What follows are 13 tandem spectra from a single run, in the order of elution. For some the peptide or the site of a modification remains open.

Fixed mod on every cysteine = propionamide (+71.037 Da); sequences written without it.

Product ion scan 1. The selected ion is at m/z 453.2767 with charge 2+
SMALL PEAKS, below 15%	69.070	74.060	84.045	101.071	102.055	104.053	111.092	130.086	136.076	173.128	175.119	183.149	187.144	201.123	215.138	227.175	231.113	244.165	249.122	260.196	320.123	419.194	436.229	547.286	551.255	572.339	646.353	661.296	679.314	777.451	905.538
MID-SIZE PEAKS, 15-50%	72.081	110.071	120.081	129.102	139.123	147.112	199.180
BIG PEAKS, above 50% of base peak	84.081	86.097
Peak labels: none
Candidate sequences: no reliable match

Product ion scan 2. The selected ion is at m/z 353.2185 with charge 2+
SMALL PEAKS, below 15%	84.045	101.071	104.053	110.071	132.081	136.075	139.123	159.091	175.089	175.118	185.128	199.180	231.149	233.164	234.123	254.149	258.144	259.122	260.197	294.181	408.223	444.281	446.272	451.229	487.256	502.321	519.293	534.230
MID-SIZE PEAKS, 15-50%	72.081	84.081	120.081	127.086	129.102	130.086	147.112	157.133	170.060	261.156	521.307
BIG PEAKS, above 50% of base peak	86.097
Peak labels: none
Candidate sequences: not identified

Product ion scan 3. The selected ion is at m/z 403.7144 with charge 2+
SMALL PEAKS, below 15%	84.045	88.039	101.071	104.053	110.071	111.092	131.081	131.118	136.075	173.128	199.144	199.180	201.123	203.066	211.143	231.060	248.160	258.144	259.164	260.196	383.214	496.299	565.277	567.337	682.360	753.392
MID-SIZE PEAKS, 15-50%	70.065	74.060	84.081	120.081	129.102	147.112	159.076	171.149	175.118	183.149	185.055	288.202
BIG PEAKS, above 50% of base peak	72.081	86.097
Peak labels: none
Candidate sequences: no confident match

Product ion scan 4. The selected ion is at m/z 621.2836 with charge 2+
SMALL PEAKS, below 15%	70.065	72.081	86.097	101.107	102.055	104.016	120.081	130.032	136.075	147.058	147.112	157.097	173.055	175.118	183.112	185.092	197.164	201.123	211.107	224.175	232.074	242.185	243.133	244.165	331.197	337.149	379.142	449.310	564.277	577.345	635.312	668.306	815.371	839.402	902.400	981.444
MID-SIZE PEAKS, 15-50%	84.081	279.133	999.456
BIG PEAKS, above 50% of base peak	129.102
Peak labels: [(70.065, "imm P"), (201.123, "a2"), (564.277, "y4"), (635.312, "y5"), (72.081, "imm V"), (175.118, "y1"), (839.402, "y7"), (120.081, "imm F"), (136.075, "imm Y"), (102.055, "a1"), (211.107, "b2-H2O")]
Candidate sequences:
1. EVCGFAPYER (0.90)
Elemental formula: C55H80N14O17S
Further peaks fit a co-eluting peptide: KIPSFCYSPK (2+, m/z 620.82): y1 147.112, b2 242.185, y2 244.165, y3 331.197, y5 668.306, y6 815.371, y8 999.456

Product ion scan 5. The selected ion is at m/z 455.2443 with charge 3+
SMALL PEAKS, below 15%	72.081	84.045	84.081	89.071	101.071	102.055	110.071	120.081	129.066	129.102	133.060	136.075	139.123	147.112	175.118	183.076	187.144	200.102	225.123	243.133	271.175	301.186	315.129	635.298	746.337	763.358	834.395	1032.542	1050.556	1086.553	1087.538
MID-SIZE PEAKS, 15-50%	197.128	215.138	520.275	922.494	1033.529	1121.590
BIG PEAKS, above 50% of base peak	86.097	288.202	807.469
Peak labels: none
Candidate sequences: no peptide assigned

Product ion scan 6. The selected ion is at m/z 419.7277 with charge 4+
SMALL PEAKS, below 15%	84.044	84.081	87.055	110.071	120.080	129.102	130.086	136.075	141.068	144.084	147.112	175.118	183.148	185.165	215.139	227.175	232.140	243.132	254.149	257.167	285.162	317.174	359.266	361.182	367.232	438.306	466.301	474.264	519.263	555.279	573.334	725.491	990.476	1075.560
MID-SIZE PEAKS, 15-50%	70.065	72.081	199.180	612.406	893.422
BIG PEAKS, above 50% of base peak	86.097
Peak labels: [(86.097, "imm L/I"), (893.422, "b7"), (70.065, "imm P"), (72.081, "imm V"), (990.476, "b8"), (361.182, "y3"), (232.140, "y2"), (474.264, "y4"), (175.118, "y1"), (573.334, "y5"), (110.071, "imm H"), (215.139, "a2"), (136.075, "imm Y"), (87.055, "imm N"), (243.132, "b2"), (84.044, "imm E-H2O")]
Candidate sequences:
1. LEVHYHNPLVIEGR (0.99)
Elemental formula: C76H118N22O21

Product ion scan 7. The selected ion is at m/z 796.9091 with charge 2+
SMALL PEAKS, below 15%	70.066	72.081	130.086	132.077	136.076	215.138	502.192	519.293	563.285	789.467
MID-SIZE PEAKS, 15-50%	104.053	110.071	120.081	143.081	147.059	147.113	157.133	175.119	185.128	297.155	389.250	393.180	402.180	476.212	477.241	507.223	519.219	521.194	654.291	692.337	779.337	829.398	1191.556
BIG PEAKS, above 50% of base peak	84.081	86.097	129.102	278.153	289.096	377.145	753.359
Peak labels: none
Candidate sequences: unknown
A peptide near this m/z would explain some peaks: NCLTNFHGMDLTR (2+, m/z 796.87): y1 175.119, b2 289.096, y3 389.250, b3 402.180, y6 692.337, y7 829.398, y10 1191.556

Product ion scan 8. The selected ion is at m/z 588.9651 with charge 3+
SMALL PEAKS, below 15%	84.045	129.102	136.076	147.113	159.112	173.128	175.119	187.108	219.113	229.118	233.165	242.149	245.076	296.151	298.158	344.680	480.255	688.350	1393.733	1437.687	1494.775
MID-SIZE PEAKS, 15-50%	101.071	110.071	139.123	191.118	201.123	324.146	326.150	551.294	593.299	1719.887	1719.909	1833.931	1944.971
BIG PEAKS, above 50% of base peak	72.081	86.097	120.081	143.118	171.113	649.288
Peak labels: none
Candidate sequences: unassigned
A peptide near this m/z would explain some peaks: AVAFQNPQTHVIENLHAAAYR (4+, m/z 588.31): b2 171.113, y1 175.119, b3 242.149, y4 480.255, y5 551.294, y6 688.350, y12 1393.733, y13 1494.775, y15 1719.887, y16 1833.931

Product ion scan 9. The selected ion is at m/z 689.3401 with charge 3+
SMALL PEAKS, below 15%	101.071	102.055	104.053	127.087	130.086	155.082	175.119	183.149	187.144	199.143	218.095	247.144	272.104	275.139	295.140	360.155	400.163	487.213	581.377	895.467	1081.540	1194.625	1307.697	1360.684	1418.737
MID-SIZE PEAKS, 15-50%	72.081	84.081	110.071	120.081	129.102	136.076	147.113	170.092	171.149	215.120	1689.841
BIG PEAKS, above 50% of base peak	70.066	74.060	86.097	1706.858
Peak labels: [(1706.858, "y15"), (86.097, "imm L/I"), (70.066, "imm P"), (74.060, "y1++"), (129.102, "y1-H2O"), (120.081, "imm F"), (147.113, "y1"), (84.081, "imm K-NH3"), (1689.841, "y15-NH3"), (110.071, "imm H"), (895.467, "y8"), (360.155, "b3"), (130.086, "y1-NH3"), (1194.625, "y11"), (1418.737, "y13-NH3"), (101.071, "imm Q"), (400.163, "int PCQ"), (1307.697, "y12"), (1081.540, "y10"), (272.104, "int PC")]
Candidate sequences:
1. (-17.03)-QFTPCQLLADHANSPNKK (0.90)
Elemental formula: C90H140N26O28S

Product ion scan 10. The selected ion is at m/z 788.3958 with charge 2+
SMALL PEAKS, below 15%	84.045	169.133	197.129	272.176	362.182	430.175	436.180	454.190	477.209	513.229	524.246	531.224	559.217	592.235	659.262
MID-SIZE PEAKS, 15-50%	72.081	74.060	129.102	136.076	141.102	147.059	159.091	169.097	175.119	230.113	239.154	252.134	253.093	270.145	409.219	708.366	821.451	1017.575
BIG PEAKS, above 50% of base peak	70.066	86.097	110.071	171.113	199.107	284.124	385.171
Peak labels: [(70.066, "imm P"), (199.107, "b2"), (385.171, "b4"), (171.113, "a2"), (284.124, "int PAD"), (86.097, "imm L/I"), (409.219, "y3"), (270.145, "b3"), (1017.575, "y9"), (708.366, "y6"), (72.081, "imm V"), (252.134, "b3-H2O"), (175.119, "y1"), (169.097, "int PA"), (821.451, "y7"), (141.102, "int PA-CO"), (74.060, "a1"), (531.224, "a5"), (524.246, "y4"), (197.129, "int PV"), (559.217, "b5"), (169.133, "int PV-CO")]
Candidate sequences:
1. TPADCPVIAIDSFR (0.99)
Elemental formula: C69H110N18O22S

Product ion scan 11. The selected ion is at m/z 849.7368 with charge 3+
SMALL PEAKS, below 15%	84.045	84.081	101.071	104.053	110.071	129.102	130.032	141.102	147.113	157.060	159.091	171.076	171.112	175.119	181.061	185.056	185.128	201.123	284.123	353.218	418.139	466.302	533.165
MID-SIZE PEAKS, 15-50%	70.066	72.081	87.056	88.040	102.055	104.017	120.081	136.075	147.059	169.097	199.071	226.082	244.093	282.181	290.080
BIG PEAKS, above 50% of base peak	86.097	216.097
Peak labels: [(86.097, "imm L/I"), (216.097, "a2"), (244.093, "b2"), (72.081, "imm V"), (88.040, "imm D"), (70.066, "imm P"), (226.082, "b2-H2O"), (102.055, "imm E"), (169.097, "int PA"), (136.075, "imm Y"), (87.056, "a1"), (290.080, "int CD"), (282.181, "int PAL"), (418.139, "b3"), (175.119, "y1"), (353.218, "int PALA"), (110.071, "imm H"), (466.302, "int PALAL"), (84.045, "imm E-H2O"), (141.102, "int PA-CO"), (284.123, "int DPA"), (104.053, "imm M"), (185.128, "int AL"), (201.123, "int LS"), (533.165, "b4")]
Candidate sequences:
1. NECDPALALLSDYVLHNSNTMR (0.60)
2. anything else (0.40)

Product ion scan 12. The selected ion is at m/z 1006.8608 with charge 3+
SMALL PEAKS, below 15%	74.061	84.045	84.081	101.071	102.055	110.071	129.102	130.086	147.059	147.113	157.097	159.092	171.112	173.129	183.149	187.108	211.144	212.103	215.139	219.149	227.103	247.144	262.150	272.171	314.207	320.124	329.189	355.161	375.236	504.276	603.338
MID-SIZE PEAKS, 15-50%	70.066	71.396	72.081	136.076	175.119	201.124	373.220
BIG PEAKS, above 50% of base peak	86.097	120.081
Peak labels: none
Candidate sequences: unidentified

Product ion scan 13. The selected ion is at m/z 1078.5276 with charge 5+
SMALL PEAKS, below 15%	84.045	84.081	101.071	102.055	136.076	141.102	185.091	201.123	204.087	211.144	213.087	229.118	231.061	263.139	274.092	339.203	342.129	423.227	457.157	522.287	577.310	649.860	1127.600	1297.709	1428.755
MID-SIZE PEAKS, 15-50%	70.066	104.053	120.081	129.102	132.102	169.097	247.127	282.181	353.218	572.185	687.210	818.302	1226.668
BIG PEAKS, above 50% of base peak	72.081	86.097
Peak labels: none
Candidate sequences: no confident match

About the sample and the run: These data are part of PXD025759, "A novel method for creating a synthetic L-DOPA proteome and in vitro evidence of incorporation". Source species: Homo sapiens. Proteins were subjected to digestion with trypsin. Analysis was carried out on Q Exactive.